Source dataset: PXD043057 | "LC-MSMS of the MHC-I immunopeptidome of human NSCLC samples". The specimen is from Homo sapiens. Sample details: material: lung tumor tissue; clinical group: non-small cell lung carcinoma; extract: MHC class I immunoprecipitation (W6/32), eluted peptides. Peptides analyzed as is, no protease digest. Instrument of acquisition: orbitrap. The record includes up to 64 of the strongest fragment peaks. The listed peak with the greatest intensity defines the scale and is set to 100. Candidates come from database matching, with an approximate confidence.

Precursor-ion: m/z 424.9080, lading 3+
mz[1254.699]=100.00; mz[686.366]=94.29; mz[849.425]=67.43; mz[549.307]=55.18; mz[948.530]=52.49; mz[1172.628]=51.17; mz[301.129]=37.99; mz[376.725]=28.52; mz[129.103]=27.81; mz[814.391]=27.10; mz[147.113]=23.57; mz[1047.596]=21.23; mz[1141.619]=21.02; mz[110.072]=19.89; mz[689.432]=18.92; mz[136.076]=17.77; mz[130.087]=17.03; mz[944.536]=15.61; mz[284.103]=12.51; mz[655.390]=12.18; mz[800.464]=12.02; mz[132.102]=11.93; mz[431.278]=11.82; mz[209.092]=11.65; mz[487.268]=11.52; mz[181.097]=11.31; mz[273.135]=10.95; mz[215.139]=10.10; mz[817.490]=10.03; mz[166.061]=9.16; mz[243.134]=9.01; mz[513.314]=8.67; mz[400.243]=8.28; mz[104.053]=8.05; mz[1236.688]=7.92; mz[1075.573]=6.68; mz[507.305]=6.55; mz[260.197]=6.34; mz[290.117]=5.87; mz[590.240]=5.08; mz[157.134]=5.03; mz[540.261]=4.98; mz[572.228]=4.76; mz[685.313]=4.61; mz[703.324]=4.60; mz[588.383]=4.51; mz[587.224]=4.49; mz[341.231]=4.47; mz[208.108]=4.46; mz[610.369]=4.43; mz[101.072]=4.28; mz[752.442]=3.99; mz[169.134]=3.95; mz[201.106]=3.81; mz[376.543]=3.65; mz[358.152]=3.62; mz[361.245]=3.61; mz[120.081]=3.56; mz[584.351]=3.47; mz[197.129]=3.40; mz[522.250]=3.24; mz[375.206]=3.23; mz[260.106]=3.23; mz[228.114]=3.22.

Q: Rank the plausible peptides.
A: QPVMQTKRTAL
ID confidence: 99%

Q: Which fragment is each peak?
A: 132.102 (y1), 588.383 (y5), 689.432 (y6), 817.490 (y7), 948.530 (y8), 1047.596 (y9), 1141.619 (b10), 800.464 (y7-17), 400.243 (y7-18(2+)), 208.108 (b2-18), 209.092 (b2-17), 101.072 (a1), 104.053 (imm(M))

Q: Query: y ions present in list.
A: y1, y5, y6, y7, y8 and y9.